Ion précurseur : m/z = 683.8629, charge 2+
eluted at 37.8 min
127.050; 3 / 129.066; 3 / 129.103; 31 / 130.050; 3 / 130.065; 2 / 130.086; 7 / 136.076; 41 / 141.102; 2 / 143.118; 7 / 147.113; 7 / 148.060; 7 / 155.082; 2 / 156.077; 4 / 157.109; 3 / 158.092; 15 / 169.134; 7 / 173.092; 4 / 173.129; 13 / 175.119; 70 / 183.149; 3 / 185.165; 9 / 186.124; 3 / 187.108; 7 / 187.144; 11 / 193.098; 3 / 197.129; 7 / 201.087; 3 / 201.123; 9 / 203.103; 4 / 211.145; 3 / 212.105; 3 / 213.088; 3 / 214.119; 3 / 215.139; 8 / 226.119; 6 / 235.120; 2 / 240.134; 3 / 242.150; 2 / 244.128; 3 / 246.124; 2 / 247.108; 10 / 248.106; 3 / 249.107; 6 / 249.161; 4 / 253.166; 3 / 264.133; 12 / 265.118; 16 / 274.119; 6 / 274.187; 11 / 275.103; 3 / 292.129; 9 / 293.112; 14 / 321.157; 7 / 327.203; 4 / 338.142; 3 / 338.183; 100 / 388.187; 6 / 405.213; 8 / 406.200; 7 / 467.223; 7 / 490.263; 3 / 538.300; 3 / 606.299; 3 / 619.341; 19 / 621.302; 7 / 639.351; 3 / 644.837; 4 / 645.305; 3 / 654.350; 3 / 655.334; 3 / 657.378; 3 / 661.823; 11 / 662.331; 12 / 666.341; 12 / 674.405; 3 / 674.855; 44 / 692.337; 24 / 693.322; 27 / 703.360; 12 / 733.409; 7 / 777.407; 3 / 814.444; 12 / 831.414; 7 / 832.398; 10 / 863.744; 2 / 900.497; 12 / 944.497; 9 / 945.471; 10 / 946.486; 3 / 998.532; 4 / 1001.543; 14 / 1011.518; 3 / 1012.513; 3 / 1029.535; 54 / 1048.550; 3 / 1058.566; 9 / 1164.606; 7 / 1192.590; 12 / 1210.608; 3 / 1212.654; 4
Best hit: QYLLRPQ[+0.9840]EYR 0.98
PTMs: deamidation on Q7 | Intensity explained: 58% | Bond coverage: 6 of 9 | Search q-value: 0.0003 | Protein match: Gamma-crystallin C (CRYGC, P07315) | Precursor neutral mass: 1365.711 Da
Fragment annotation: y1 175.119, y2 338.183, y3 467.223, y5 693.322, y8^2 538.300, b2 292.129, b3 405.213, b5 674.405, b7 900.497, b8 1029.535, b9 1192.590, y1-H2O 157.109, y1-NH3 158.092, y2-NH3 321.157, y6-H2O 831.414, y6-NH3 832.398, y7-H2O 944.497, y7-NH3 945.471, y8-NH3 1058.566, b2-H2O 274.119, b2-NH3 275.103, b3-NH3 388.187, b5-NH3 657.378, b8-H2O 1011.518, b8-NH3 1012.513, a2 264.133, a8 1001.543, a9 1164.606, parent-H2O^2 674.855, EY-CO internal 265.118, EY internal 293.112, imm(Y) 136.076

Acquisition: The sample is from Homo sapiens. Conditions of this sample: material: lens fiber cells; extract: urea-insoluble fraction; lens region: inner nucleus. The peptides come from proteins digested with trypsin. Fragmentation: HCD; instrument: Q Exactive.